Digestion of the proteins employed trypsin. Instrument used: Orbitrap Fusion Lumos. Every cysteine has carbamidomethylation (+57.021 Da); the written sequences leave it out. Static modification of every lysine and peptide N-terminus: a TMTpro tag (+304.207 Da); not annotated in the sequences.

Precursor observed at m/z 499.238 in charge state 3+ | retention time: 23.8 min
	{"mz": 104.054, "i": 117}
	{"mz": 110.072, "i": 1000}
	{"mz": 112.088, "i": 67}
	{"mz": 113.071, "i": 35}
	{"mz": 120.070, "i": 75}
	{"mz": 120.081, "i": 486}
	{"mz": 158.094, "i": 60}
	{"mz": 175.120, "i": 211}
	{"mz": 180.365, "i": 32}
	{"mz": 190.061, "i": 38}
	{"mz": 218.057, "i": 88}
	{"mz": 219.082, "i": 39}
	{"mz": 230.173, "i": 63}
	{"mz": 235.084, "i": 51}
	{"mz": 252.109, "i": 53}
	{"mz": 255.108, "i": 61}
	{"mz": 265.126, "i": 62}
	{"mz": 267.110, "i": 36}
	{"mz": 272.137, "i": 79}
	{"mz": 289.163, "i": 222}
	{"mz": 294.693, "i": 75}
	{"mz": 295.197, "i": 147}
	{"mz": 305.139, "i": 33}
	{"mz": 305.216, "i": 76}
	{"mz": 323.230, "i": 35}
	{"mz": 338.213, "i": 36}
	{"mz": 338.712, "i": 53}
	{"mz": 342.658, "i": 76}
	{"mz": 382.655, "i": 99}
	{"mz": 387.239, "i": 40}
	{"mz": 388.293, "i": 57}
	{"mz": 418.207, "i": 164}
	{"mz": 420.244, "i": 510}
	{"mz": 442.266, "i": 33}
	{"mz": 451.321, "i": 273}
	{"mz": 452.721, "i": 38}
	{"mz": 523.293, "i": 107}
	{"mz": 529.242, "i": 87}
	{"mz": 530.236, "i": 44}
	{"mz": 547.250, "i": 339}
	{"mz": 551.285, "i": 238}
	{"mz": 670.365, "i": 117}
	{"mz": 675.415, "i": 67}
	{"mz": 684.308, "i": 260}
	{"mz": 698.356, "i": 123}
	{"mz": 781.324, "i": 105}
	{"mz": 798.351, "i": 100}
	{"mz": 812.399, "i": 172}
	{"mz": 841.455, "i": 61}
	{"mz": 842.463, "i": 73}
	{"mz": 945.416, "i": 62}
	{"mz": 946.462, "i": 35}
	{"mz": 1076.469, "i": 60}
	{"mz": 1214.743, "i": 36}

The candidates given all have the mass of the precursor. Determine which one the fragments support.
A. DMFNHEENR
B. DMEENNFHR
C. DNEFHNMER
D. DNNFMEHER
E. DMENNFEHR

Option: A; peptide: DMFNHEENR. b and y ion matches: 13 for A, 5 for B, 3 for C, 3 for D and 5 for E.

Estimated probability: 99%
Explained peaks: 175.120: y1, 289.163: y2, 418.207: y3, 547.250: y4, 684.308: y5, 342.658: y5(2+), 798.351: y6, 945.416: y7, 1076.469: y8, 420.244: b1, 551.285: b2, 698.356: b3, 812.399: b4, 158.094: y1-17, 272.137: y2-17, 529.242: y4-18, 265.126: y4-18(2+), 781.324: y6-17, 523.293: a2, 670.365: a3, 252.109: int NH, 267.110: int HE, 104.054: M immonium, 110.072: H immonium, 112.088: R-17 immonium, 120.081: F immonium, 305.216: tag ion